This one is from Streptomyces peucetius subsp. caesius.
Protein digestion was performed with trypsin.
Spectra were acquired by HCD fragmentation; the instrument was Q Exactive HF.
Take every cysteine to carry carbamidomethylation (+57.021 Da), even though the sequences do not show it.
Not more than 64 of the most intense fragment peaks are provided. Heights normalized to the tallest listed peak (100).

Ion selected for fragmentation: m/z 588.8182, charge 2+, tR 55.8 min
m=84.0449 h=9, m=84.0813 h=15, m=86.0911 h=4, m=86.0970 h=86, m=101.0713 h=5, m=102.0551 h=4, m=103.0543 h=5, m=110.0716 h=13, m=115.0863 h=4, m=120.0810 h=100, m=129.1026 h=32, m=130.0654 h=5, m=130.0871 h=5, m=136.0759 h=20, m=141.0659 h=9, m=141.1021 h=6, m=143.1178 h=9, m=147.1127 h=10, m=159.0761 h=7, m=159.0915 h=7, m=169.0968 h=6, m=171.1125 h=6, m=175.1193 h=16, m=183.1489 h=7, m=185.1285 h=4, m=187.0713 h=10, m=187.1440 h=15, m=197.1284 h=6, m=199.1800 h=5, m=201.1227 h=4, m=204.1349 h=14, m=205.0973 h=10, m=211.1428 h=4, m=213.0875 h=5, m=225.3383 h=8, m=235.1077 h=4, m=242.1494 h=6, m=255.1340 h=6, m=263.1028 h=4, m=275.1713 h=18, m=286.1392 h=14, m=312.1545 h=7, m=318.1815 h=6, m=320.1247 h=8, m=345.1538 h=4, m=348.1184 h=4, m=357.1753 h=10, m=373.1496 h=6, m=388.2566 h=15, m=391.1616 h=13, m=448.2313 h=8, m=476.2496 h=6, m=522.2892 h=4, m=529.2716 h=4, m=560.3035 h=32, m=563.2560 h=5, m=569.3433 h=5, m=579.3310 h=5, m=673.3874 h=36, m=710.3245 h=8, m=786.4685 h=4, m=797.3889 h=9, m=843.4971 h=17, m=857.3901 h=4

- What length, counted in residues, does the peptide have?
  A total of 12 residues.

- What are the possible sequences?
  ADFGIIGDLAGK
ID confidence: 99%

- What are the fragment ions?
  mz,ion
84.08,imm(K-NH3)
86.10,imm(L/I)
120.08,imm(F)
129.10,y(1)-H2O
130.09,y(1)-NH3
143.12,internal-GI-CO
147.11,y(1)
159.08,a(2)
171.11,internal-GI
185.13,internal-LA
187.07,b(2)
204.13,y(2)
205.10,internal-FG
235.11,internal-DF-CO
242.15,internal-LAG
263.10,internal-DF
275.17,y(3)
286.14,internal-IGD
318.18,internal-FGI
320.12,internal-DFG
357.18,internal-GDLA
373.15,b(4)-H2O
388.26,y(4)
391.16,b(4)
560.30,y(6)
673.39,y(7)
786.47,y(8)
843.50,y(9)

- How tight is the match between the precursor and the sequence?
  The calculated m/z equals 588.8166; accordingly, the error equals +2.7 ppm.